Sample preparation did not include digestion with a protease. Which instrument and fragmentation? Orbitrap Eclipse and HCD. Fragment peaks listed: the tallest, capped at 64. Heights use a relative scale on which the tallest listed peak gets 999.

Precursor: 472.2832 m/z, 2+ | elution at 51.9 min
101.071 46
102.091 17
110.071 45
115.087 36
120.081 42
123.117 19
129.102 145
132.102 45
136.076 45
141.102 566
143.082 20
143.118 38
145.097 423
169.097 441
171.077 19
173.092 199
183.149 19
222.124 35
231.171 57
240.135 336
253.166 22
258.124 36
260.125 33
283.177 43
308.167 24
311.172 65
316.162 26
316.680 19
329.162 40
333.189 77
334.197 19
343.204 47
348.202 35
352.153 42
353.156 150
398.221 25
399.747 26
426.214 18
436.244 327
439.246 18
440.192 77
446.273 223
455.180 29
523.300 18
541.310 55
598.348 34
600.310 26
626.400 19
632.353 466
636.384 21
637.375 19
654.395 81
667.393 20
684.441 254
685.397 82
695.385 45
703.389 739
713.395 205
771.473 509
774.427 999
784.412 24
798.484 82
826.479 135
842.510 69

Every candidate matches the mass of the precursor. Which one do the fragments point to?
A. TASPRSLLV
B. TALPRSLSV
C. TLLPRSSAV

A - TASPRSLLV. Matched b and y ion counts: 9 for A, 4 for B and 2 for C.

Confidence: 0.99
Assignments: a2 = 145.097; b2 = 173.092; y2 = 231.171; b3 = 260.125; b6 = 600.310; y6 = 684.441; a7 = 685.397; b7-H2O = 695.385; b7 = 713.395; y7 = 771.473; a8 = 798.484; b8 = 826.479; y8 = 842.510